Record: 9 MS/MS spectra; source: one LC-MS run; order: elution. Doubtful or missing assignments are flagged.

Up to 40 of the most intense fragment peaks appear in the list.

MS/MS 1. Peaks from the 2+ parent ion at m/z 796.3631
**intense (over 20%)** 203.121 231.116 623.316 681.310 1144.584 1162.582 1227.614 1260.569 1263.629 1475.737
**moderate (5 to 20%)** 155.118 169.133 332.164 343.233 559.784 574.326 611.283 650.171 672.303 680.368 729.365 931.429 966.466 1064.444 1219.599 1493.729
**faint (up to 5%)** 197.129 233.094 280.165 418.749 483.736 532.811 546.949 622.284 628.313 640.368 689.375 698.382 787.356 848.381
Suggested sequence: VMTPVTS[Phospho]GKTS[Phospho]PVK 0.45; or VMTPVT[Phospho]SGKTS[Phospho]PVK 0.25; or VMTPVTS[Phospho]GKT[Phospho]SPVK 0.10
Annotated peaks, taking the likeliest candidate: 169.133 is int(PV-CO) | 197.129 is int(PV) | 203.121 is a2+ | 231.116 is b2+ | 233.094 is int(MT) | 332.164 is b3+ | 343.233 is y3+ | 483.736 is y9-H3PO4++ | 611.283 is y5+ | 672.303 is y12-H2O++ | 681.310 is y12++ | 787.356 is prec-H2O++ | 966.466 is y9-H3PO4+ | 1064.444 is y9+ | 1162.582 is y11-H3PO4+ | 1260.569 is y11+ | 1263.629 is y12-H3PO4+

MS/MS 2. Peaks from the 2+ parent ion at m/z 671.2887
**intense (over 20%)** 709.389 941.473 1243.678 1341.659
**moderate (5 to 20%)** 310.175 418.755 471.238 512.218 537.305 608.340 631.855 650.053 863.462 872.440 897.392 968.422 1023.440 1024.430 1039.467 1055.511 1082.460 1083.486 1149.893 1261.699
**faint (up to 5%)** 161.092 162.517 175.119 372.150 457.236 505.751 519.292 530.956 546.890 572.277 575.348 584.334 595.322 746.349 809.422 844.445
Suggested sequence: TSNS[Phospho]YTAGGLYK 0.98
Elemental formula: C55H85N14O23P
Bonds covered: 6 of 11
Annotated peaks: 161.092 is a2+ | 310.175 is y2+ | 372.150 is b4-H3PO4+ | 471.238 is y9-H3PO4++ | 537.305 is y5+ | 608.340 is y6+ | 709.389 is y7+ | 872.440 is y8+ | 941.473 is y9-H3PO4+ | 1039.467 is y9+ | 1055.511 is y10-H3PO4+

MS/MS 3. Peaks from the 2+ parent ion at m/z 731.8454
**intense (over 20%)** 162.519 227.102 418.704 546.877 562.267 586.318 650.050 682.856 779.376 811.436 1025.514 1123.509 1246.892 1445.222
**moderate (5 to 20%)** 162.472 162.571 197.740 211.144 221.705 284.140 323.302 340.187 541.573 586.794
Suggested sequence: LPEPSSVS[Phospho]PPTGSK 0.40; or LPEPSS[Phospho]VSPPTGSK 0.15; or LPEPS[Phospho]SVSPPTGSK 0.05
Annotated peaks, taking the likeliest candidate: 211.144 is b2+ | 340.187 is b3+ | 586.318 is y6+ | 682.856 is prec-H3PO4++ | 1025.514 is y11-H3PO4+ | 1123.509 is y11+

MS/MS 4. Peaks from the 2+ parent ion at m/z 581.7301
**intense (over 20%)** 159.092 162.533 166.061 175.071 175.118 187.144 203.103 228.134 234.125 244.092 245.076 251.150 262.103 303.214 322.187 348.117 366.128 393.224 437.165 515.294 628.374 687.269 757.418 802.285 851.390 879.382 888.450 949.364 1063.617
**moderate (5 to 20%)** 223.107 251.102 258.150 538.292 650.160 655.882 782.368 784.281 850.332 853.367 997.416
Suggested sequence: DSYDSYAVQD 0.90
Elemental formula: C49H67N11O22
Bonds covered: 3 of 9
Annotated peaks: 175.071 is a2+ | 244.092 is y2-H2O+ | 245.076 is y2-NH3+ | 262.103 is y2+ | 348.117 is b3-H2O+ | 366.128 is b3+ | 437.165 is int(DSYA) | 784.281 is b7-H2O+ | 802.285 is b7+

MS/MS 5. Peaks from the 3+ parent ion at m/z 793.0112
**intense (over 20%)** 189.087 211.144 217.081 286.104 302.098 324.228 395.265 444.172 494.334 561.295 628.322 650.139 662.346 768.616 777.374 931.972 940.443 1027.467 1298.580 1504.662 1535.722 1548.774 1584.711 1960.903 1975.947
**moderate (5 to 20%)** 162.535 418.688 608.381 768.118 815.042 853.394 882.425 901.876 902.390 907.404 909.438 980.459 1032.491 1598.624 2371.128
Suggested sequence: DTSSAIISHS[Phospho]PSSSYDTSVEAR 0.90; or DTSSAIIS[Phospho]HSPSSSYDTSVEAR 0.05
Elemental formula: C94H150N27O43P
Bonds covered: 8 of 21
Annotated peaks, taking the likeliest candidate: 189.087 is a2+ | 217.081 is b2+ | 286.104 is b3-H2O+ | 444.172 is b5-H2O+ | 561.295 is y5+ | 662.346 is y6+ | 777.374 is y7+ | 901.876 is y16++ | 909.438 is y17-H3PO4++ | 940.443 is y8+ | 1027.467 is y9+ | 1298.580 is y12+ | 1504.662 is y14-H3PO4+ | 1975.947 is y19-H3PO4+

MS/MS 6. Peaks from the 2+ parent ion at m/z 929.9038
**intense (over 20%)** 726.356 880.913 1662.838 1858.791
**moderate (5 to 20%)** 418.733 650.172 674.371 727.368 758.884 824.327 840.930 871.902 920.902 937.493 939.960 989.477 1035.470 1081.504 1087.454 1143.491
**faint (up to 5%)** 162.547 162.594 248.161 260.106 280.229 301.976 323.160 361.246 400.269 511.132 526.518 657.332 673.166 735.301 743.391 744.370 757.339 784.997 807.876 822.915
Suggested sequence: GISDQRS[Phospho]PPS[Phospho]PSELTK 0.85
Elemental formula: C71H121N21O33P2
Bonds covered: 5 of 15
Annotated peaks: 248.161 is y2+ | 361.246 is y3+ | 657.332 is b6+ | 674.371 is y6+ | 726.356 is b7-H3PO4+ | 735.301 is y12-NH3++ | 743.391 is y7-H3PO4+ | 757.339 is b14-H3PO4++ | 824.327 is b7+ | 880.913 is prec-H3PO4++ | 920.902 is prec-H2O++ | 937.493 is y9-H3PO4+ | 1035.470 is y9+ | 1087.454 is b10-H3PO4+ | 1858.791 is prec+

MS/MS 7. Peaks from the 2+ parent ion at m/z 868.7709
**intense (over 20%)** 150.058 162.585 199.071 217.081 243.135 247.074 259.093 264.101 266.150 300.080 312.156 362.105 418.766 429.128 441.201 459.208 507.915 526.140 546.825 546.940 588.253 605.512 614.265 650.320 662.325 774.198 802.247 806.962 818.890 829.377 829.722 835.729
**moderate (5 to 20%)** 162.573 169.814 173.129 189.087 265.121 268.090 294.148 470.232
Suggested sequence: ESLEEEDDS[Phospho]DEDNM 0.90
Elemental formula: C62H94N15O39PS
Bonds covered: 5 of 13
Annotated peaks: 150.058 is y1+ | 189.087 is a2+ | 199.071 is b2-H2O+ | 217.081 is b2+ | 247.074 is y2-NH3+ | 264.101 is y2+ | 312.156 is b3-H2O+ | 362.105 is y3-NH3+ | 441.201 is b4-H2O+ | 459.208 is b4+ | 588.253 is b5+

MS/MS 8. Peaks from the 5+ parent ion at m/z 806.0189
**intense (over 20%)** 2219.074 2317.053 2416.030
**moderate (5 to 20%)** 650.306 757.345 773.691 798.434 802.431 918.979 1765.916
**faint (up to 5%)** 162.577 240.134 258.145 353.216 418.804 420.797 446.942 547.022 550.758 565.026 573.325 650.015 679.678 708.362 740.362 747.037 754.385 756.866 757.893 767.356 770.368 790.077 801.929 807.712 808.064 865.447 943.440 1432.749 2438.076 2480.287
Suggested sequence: GVTIPYRPKPSGS[Phospho]PVIFAGGQAYAVQGQHAIPQPDLTK 0.40; or GVTIPY[Phospho]RPKPSGSPVIFAGGQAYAVQGQHAIPQPDLTK 0.10; or GVTIPYRPKPS[Phospho]GSPVIFAGGQAYAVQGQHAIPQPDLTK 0.05
Annotated peaks, taking the likeliest candidate: 240.134 is b3-H2O+ | 258.145 is b3+ | 353.216 is b4-H2O+ | 573.325 is y5+ | 708.362 is y13-NH3++ | 754.385 is b22+++ | 757.893 is y14-NH3++ | 798.434 is y7+ | 801.929 is y15++ | 865.447 is b16++ | 918.979 is y17++ | 1432.749 is y13+ | 1765.916 is y16+

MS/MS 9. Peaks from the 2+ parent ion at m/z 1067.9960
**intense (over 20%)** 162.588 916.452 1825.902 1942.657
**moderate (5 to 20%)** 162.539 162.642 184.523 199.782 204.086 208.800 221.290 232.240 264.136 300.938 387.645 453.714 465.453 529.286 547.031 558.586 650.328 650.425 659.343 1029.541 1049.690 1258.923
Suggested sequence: AAS[Phospho]PPASAMELIEQQQQQK 0.45; or AASPPAS[Phospho]AMELIEQQQQQK 0.15
Annotated peaks, taking the likeliest candidate: 659.343 is y5+ | 916.452 is y7+ | 1029.541 is y8+ | 1825.902 is y16+

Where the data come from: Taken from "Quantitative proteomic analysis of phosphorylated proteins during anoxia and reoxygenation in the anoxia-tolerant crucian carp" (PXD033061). Sample: Carassius carassius. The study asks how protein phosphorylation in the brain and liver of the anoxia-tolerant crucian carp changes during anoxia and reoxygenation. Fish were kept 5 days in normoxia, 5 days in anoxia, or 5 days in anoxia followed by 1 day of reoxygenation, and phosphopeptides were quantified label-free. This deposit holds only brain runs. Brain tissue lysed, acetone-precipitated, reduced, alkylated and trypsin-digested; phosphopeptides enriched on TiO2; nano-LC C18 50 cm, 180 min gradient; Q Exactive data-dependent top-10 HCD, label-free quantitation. The sample: material: brain; extract: phosphopeptides (TiO2 enrichment). The digest was prepared with trypsin. Acquired on Q Exactive.